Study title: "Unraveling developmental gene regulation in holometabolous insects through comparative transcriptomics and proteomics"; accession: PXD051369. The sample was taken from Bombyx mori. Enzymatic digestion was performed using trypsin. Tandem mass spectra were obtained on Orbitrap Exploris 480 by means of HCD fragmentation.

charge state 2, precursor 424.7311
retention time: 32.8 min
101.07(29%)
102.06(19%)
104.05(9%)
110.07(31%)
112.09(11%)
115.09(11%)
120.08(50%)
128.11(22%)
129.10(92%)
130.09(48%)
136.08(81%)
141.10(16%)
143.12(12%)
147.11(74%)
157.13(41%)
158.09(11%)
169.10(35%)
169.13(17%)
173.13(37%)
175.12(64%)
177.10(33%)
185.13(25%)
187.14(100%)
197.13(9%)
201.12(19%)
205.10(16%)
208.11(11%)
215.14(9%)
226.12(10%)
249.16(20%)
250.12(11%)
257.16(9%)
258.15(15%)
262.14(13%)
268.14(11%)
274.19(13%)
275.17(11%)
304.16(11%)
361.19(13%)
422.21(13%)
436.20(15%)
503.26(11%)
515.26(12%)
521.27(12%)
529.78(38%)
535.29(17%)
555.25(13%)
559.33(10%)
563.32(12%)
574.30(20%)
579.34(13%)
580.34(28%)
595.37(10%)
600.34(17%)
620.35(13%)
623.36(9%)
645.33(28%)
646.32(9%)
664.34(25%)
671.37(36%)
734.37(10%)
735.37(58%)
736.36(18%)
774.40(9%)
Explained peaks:
  147.11 y1
  275.17 y2
  422.21 y3
  535.29 y4
  664.34 y5
  735.37 y6
  185.13 b2
  574.30 b5
  129.10 y1-H2O
  130.09 y1-NH3
  257.16 y2-H2O
  258.15 y2-NH3
  600.34 y5-CH4SO
  646.32 y5-H2O
  671.37 y6-CH4SO
  157.13 a2
  101.07 imm(Q)
  102.06 imm(E)
  104.05 imm(M)
Plausible peptides:
* IAELM(+15.99)QK	99%
Chemical formula: C36H65N9O12S; Calculated monoisotopic mass: 847.4473 Da; Intensity explained: 37%; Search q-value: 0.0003; From protein: Trifunctional purine biosynthetic protein adenosine-3 (A0A8R1WJ54); Neutral mass: 847.448 Da